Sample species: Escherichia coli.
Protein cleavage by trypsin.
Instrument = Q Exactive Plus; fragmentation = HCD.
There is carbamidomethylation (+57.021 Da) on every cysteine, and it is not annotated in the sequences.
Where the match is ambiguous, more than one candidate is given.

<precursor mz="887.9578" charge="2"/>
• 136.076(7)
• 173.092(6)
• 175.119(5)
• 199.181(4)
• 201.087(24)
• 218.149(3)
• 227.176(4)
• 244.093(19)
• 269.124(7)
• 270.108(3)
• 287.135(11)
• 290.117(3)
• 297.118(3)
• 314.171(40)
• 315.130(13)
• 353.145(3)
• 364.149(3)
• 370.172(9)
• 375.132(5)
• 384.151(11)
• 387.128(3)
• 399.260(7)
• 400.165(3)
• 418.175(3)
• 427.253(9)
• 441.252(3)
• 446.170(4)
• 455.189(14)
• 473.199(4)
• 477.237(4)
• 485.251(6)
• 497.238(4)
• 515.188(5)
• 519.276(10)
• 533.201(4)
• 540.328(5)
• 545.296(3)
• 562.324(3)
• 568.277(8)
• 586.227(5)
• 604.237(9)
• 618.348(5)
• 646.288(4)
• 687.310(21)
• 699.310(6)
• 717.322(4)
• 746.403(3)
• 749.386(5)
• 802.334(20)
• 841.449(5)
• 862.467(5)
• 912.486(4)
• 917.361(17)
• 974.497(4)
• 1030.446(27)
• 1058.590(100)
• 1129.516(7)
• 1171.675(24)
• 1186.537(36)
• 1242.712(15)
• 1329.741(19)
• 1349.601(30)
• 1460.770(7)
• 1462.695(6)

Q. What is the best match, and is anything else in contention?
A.
1. ADGAMSALPVLMVTAEAK - 99%

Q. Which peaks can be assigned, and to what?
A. 218.149 = y2+; 244.093 = b3+; 287.135 = a4+; 290.117 = int(AMS); 297.118 = b4-H2O+; 315.130 = b4+; 375.132 = int(DGAM); 418.175 = a5+; 441.252 = int(PVLM); 446.170 = b5+; 515.188 = b6-H2O+; 519.276 = y5+; 533.201 = b6+; 586.227 = b7-H2O+; 604.237 = b7+; 618.348 = y6+; 699.310 = b8-H2O+; 717.322 = b8+; 749.386 = y7+; 862.467 = y8+; 1058.590 = y10+; 1171.675 = y11+; 1242.712 = y12+; 1329.741 = y13+; 1460.770 = y14+

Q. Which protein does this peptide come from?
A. Chemotaxis protein CheY (cheY, P0AE68), residues 74 to 91.